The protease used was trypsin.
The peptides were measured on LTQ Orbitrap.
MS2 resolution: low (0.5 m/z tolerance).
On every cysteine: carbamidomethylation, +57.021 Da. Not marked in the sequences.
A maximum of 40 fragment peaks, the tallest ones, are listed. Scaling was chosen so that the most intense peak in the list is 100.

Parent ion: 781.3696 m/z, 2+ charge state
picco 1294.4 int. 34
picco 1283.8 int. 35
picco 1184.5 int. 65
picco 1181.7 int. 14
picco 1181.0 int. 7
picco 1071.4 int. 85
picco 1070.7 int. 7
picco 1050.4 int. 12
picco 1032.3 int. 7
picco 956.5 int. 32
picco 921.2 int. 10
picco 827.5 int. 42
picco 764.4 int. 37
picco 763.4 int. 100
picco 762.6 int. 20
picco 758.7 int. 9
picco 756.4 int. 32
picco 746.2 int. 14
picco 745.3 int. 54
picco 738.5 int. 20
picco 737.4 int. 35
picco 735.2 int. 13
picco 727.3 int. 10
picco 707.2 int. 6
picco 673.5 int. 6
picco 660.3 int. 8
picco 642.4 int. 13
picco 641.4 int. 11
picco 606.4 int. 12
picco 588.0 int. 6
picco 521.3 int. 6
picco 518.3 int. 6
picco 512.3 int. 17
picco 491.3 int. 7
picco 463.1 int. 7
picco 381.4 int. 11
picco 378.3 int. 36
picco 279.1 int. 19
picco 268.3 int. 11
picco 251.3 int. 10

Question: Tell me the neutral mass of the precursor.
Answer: The m/z less the proton mass (1.00728), all multiplied by 2, is 1560.725 Da.

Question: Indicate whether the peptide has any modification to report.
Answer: Yes, a heavy SILAC label on R13.

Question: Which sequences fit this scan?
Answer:
1. MFVLDEADEMLSR(+6.02) (prob. 99%)

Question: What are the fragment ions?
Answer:
y9 1071.4
y10 1184.5
y7 827.5
b3 378.3
y11 1283.8
y6 756.4
y8 956.5
b2 279.1
y4 512.3
b10 1181.7
b6 735.2
y11 2+ 642.4
b9 1050.4
b5 606.4
y5 641.4
y3 381.4
y2 268.3
a2 or y2-NH3 251.3
b4 491.3
b9-H2O 1032.3
a4 463.1

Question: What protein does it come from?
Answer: Eukaryotic initiation factor 4A-I (Eif4a1, P60843), residues 178 to 190; number of other genes with the same peptide: 1.